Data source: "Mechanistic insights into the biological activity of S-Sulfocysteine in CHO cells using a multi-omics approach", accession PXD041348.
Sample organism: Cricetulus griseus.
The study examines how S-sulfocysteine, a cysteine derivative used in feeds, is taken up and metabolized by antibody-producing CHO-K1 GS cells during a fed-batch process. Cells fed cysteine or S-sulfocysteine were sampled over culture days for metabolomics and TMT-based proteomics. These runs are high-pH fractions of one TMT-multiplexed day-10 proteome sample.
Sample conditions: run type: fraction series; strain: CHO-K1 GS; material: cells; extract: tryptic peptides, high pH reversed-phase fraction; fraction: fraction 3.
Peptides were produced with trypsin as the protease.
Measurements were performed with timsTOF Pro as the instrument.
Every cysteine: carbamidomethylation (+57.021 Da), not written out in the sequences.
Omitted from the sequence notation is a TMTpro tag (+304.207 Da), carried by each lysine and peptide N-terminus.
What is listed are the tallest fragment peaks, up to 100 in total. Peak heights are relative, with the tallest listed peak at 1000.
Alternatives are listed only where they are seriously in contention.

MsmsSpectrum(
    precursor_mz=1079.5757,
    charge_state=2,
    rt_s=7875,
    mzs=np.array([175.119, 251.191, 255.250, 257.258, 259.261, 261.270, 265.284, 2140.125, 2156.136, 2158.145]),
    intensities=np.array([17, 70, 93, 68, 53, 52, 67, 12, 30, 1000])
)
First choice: FQDGDITLYQSNAILR
Confidence: 0.60
Close rivals: none
Peaks accounted for:
y1 175.119
precursor 2158.145